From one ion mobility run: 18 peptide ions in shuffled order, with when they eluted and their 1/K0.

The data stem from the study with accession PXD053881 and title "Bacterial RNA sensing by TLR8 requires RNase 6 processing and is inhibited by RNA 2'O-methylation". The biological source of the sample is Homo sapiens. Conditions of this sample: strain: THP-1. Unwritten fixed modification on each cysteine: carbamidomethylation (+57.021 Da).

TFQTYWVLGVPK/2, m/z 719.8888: 78.7 min, 1/K0 0.996
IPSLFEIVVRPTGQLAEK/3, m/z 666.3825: 82.3 min, 1/K0 0.852
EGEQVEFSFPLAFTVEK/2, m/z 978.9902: 88.1 min, 1/K0 1.164
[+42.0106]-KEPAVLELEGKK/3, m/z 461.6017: 31.0 min, 1/K0 0.774
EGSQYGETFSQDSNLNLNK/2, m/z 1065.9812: 50.1 min, 1/K0 1.154
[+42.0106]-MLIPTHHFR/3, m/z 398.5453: 45.6 min, 1/K0 0.715
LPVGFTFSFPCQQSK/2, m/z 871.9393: 80.3 min, 1/K0 1.099
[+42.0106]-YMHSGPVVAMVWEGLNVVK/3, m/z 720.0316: 92.0 min, 1/K0 0.893
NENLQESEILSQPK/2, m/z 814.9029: 26.6 min, 1/K0 1.037
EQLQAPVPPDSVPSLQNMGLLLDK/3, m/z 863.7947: 87.7 min, 1/K0 0.963
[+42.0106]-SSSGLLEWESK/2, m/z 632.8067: 62.7 min, 1/K0 0.906
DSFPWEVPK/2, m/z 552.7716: 67.0 min, 1/K0 0.838
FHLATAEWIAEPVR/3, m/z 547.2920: 67.6 min, 1/K0 0.833
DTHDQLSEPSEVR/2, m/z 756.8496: 18.1 min, 1/K0 0.955
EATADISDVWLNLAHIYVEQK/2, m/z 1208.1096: 90.0 min, 1/K0 1.435
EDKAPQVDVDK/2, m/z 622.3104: 10.4 min, 1/K0 0.902
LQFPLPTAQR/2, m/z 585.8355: 60.6 min, 1/K0 0.885
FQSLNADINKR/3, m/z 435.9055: 23.2 min, 1/K0 0.775